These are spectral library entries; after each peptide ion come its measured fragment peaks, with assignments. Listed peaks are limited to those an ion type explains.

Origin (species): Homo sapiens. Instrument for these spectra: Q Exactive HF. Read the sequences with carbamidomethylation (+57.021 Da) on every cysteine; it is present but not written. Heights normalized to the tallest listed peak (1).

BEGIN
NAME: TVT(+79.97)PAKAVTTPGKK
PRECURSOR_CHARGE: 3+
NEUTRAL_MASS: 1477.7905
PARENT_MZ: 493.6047
# peak_mz  Relative  Ion
129.102  0.45  y1-18
130.087  0.09  y1-17
141.102  0.03  int(PA-28)
147.113  0.10  y1
155.082  0.04  int(PG)
169.097  0.04  int(PA)
173.129  1.00  a2
183.113  0.06  b2-18
186.124  0.08  int(GK)
200.139  0.03  int(AK)
201.124  0.22  b2
215.145  0.10  y4^2+
275.208  0.05  y2
283.176  0.25  int(PGK)
284.161  0.08  b3-98
297.192  0.06  int(PAK)
332.229  0.05  y3
368.229  0.03  int(PAKA)
382.138  0.08  b3
411.271  0.04  y4-18
429.282  0.59  y4
465.293  0.09  y9^2+
500.811  0.03  y10^2+
501.305  0.03  y10^2+ iso1
512.318  0.03  y5-18
530.331  0.12  y5
549.338  0.16  y11^2+
568.345  0.03  int(PAKAVT)
590.856  0.46  y12-98^2+
631.378  0.24  y6
640.393  0.05  y13-98^2+
651.381  0.09  b7-98
730.444  0.09  y7
731.347  0.03  b7-18
749.359  0.04  b7
750.447  0.03  b8-98
801.484  0.16  y8
929.579  0.17  y9
END
Est. probability: 99%